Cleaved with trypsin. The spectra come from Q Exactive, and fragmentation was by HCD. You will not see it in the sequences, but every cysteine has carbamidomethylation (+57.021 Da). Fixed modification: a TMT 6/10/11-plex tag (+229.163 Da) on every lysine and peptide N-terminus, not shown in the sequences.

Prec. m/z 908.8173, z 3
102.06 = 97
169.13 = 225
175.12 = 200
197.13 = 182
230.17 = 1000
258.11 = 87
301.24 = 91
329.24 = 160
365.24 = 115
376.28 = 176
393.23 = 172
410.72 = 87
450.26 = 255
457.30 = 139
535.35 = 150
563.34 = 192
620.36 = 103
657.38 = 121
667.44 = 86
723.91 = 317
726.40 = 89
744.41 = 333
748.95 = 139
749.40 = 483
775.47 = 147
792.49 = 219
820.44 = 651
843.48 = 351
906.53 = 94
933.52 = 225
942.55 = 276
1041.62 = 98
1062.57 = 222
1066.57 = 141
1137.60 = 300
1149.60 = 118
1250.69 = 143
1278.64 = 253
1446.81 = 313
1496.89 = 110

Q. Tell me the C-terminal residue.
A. The residue is arginine (R).

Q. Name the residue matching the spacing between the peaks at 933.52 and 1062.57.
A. gap=129.05; residue=glutamate (E); residue mass=129.04

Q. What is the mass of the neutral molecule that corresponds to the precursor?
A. Applying (m/z − 1.00728) × 3 yields 2723.430 Da.

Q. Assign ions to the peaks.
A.
ion	m/z
y1	175.12
y4	792.49
y5	906.53
y6	1066.57
y7	1137.60
y8	1250.69
y10	1446.81
y10²⁺	723.91
b1	393.23
b2	450.26
b3	563.34
b4	620.36
b5	749.40
b6	820.44
b7	933.52
b8	1062.57
b9	1149.60
b10	1278.64
y4-NH3	775.47
a1	365.24
a3	535.35
internal PV-CO	169.13
internal PV	197.13
internal GEA	258.11
E immonium	102.06
tag ion	230.17

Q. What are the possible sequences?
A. {"YGIGEALESEPVIACNPYKR": "almost certain"}

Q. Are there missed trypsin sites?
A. Cleavage did not occur after K19; the total is 1.